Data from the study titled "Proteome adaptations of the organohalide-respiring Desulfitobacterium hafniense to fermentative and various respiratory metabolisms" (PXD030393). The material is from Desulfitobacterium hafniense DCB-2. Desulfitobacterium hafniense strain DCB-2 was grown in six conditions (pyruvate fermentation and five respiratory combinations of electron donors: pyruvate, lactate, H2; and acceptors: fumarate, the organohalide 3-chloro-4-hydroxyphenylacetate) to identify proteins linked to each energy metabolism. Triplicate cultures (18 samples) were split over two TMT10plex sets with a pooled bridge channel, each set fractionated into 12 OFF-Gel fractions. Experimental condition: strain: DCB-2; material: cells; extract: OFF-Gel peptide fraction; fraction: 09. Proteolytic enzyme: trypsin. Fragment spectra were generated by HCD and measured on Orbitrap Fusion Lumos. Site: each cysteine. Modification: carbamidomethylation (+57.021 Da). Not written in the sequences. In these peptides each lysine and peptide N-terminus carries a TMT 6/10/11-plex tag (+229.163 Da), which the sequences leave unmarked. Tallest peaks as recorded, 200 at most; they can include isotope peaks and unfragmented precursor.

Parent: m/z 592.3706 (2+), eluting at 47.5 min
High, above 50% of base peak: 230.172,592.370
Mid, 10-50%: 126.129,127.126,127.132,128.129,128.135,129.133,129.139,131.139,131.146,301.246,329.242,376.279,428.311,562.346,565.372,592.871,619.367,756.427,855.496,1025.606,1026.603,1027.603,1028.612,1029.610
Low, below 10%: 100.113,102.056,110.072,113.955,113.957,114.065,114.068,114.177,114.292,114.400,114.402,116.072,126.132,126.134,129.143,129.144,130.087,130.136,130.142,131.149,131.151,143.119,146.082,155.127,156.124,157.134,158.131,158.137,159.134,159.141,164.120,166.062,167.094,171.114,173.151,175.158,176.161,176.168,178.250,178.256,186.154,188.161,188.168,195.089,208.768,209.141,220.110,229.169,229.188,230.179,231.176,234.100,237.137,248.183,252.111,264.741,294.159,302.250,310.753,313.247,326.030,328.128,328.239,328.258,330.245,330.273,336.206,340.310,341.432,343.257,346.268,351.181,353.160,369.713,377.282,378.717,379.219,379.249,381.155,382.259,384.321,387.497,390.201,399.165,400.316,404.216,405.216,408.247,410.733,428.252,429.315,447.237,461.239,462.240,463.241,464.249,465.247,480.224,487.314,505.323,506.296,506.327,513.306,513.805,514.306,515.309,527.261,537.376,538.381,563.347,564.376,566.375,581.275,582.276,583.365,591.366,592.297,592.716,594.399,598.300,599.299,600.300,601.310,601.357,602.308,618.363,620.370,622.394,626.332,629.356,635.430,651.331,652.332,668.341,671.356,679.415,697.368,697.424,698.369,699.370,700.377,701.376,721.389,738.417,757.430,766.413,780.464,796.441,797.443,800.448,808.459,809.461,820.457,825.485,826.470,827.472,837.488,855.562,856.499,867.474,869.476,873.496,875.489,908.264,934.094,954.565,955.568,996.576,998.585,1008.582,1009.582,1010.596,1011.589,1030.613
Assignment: VVHGGEK (99%)
Elemental formula: C47[13C]8H92N12[15N]2O14 | Monoisotopic mass: 1182.7127 Da | Explained intensity: 75% | Protein match: Acetate kinase (ackA, B8FRT2)
Labelled peaks: 102.06 Imm-E, 110.07 Imm-H, 126.13 reporter, 126.13 reporter, 126.13 reporter, 127.13 reporter, 127.13 reporter, 128.13 reporter, 128.14 reporter, 129.13 reporter, 129.14 reporter, 129.14 reporter, 129.14 reporter, 130.14 reporter, 130.14 reporter, 131.14 reporter, 131.15 reporter, 131.15 reporter, 131.15 reporter, 167.09 HG-CO internal, 195.09 HG internal, 209.14 VH-CO internal, 230.17 cleaved tag, 231.18 cleaved tag isotope, 237.14 VH internal, 252.11 HGG internal, 294.16 VHG internal, 301.25 a1, 302.25 a1 isotope, 329.24 b1, 330.25 b1 isotope, 351.18 VHGG internal, 369.71 y5-H2O^2+, 376.28 y1, 377.28 y1 isotope, 378.72 y5^2+, 379.22 y5^2+ isotope, 381.16 HGGE internal, 400.32 a2, 428.25 y6^2+, 428.31 b2, 429.32 b2 isotope, 487.31 y2-H2O, 505.32 y2, 506.33 y2 isotope, 537.38 a3, 538.38 a3 isotope, 562.35 y3, 563.35 y3 isotope, 565.37 b3, 566.38 b3 isotope, 583.37 parent-H2O^2+, 592.37 parent^2+, 592.87 parent^2+ isotope, 594.40 a4, 601.36 y4-H2O, 619.37 y4, 620.37 y4 isotope, 622.39 b4, 679.42 b5, 738.42 y5-H2O, 756.43 y5, 757.43 y5 isotope, 780.46 a6, 808.46 b6, 809.46 b6 isotope, 837.49 y6-H2O, 855.50 y6, 856.50 y6 isotope